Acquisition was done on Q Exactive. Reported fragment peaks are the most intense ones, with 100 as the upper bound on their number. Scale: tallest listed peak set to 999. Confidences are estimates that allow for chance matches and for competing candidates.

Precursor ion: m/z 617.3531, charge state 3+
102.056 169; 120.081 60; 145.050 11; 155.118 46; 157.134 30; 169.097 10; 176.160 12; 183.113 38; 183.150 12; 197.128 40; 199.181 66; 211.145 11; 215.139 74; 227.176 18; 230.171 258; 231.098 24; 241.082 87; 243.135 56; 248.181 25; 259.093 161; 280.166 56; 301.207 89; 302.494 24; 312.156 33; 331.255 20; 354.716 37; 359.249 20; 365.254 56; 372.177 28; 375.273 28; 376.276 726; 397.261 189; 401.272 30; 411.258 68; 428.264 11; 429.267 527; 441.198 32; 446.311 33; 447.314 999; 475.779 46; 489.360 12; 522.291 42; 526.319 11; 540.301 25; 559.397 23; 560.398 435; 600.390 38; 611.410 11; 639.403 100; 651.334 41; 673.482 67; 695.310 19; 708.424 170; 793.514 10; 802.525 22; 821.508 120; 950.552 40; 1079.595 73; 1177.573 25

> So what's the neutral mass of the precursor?
The expression (m/z − 1.00728) × 3 evaluates to 1849.037 Da.

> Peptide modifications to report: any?
Yes. The peptide carries the following: a TMT 6/10/11-plex tag on the N-terminus, phosphorylation on S5 and a TMT 6/10/11-plex tag on K12.

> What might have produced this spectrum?
#1 [TMT6plex]-AQPLS[Phospho]LEELLAK[TMT6plex] - very high, 99%

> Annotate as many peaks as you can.
102.056 is imm E, 183.150 is int(PL-CO), 199.181 is int(LL-CO), 211.145 is int(PL), 215.139 is int(LE-CO), 227.176 is int(LL), 230.171 is intact tag, 231.098 is int(EE-CO), 241.082 is int(EE-H2O), 243.135 is int(LE), 259.093 is int(EE), 301.207 is b1, 359.249 is y1-NH3, 372.177 is int(LEE), 376.276 is y1, 401.272 is a2, 411.258 is b2-H2O, 429.267 is b2, 447.314 is y2, 526.319 is b3, 560.398 is y3, 611.410 is a4, 639.403 is b4, 673.482 is y4, 708.424 is b5-H3PO4, 802.525 is y5, 821.508 is b6-H3PO4, 950.552 is b7-H3PO4, 1079.595 is b8-H3PO4, 1177.573 is b8

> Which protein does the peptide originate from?
Probable ATP-dependent RNA helicase DDX23 (DDX23, Q9BUQ8), residues 139 to 150.